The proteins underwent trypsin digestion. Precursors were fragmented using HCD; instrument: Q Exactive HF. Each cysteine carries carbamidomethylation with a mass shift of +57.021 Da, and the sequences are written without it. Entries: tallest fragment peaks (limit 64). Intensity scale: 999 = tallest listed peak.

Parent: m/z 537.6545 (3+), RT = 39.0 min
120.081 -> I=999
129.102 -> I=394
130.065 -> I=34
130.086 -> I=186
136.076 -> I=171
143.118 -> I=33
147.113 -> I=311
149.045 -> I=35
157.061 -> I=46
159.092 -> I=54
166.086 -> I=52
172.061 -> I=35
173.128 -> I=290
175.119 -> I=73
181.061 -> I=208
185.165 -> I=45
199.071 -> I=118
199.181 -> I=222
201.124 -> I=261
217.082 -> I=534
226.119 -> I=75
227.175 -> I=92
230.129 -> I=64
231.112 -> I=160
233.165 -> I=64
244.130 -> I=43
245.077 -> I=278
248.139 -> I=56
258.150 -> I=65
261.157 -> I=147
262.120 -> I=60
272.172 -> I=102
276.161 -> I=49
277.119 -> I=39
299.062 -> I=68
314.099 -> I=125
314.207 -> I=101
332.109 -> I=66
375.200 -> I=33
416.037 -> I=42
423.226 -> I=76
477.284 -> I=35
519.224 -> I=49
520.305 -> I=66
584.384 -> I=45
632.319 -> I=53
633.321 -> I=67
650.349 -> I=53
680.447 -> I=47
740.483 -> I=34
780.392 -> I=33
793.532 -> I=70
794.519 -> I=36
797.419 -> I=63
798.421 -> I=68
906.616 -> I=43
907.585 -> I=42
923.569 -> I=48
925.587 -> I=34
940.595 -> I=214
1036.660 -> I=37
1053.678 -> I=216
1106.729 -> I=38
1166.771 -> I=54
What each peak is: 147.113 y(1)+ +K; 261.157 y(2)+ +N; 740.483 y(6)+; 940.595 y(8)+ +SI; 1053.678 y(9)+ +L; 1166.771 y(10)+ +I; 245.077 b(2)+ +DE; 332.109 b(3)+ +S; 129.102 y(1)-H2O+; 130.086 y(1)-NH3+; 244.130 y(2)-NH3+; 923.569 y(8)-NH3+; 1036.660 y(9)-NH3+; 314.099 b(3)-H2O+; 217.082 a(2)+; 314.207 internal-SLI
Putative peptide: DESLILSIRPLINK, probability 99%
Formula: C72H127N19O22 | Theoretical neutral mass: 1609.9403 Da | Precursor error: +0.8 ppm | Matched intensity: 38% | Backbone bonds with an ion: 8 of 13 | Neutral mass: 1609.942 Da | Residues the ladder does not order: D1-E2, S7-I8, R9-I12